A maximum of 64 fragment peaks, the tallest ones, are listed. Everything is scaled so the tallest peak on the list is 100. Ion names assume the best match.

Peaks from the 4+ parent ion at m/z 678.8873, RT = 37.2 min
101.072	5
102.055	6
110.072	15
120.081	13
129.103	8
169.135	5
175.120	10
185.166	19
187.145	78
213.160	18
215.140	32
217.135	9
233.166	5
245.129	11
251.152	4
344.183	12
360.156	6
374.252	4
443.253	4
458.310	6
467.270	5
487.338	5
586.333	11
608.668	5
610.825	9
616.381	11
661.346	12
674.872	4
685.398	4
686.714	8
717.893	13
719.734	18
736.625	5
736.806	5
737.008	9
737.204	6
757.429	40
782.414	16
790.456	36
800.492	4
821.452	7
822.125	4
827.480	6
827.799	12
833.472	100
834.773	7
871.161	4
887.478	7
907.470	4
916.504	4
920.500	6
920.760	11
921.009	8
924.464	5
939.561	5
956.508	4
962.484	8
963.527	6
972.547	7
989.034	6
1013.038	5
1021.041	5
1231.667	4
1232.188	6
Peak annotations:
175.12: y1 +R
458.31: y4 +VLA
467.27: y8++
610.83: y11++ +GTE
661.35: y12++ +T
717.89: y13++ +L
782.41: y14++ +E
887.48: y16++ +PL
686.71: y18+++ +RQ
719.73: y19+++ +V
757.43: y20+++ +L
790.46: y21+++ +V
833.47: y22+++ +E
871.16: y23+++ +L
215.14: b2 +TL
344.18: b3 +E
443.25: b4 +V
939.56: b8
916.50: y8-NH3
1021.04: y18-NH3++
187.15: a2
185.17: internal VL-CO
213.16: internal VL
101.07: immonium Q
102.06: immonium E
120.08: immonium F
Proposed sequence: TLEVLVRQPLELTGTEGRFDVLAR
Confidence in the match: almost certain
Modifications: none | Elemental formula: C120H202N34O37 | Calculated mass: 2711.4970 Da | Intensity explained: 66% | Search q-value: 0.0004 | Neutral mass: 2711.520 Da | Order not shown by the fragments: R7-Q8, P9-L10, G14-E16, G17-D20, V21-A23

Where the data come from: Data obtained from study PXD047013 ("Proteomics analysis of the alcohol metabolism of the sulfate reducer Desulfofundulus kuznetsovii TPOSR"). Sample source (organism): Desulfofundulus sp. TPOSR. Sample conditions: strain: TPOSR (DSM 110707); genome: GCF_011393055.1; material: cells; treatment: lactate (20 mM) as electron donor; time: mid-exponential phase. Protein cleavage by trypsin. The spectra come from Orbitrap Exploris 480, and fragmentation was by HCD.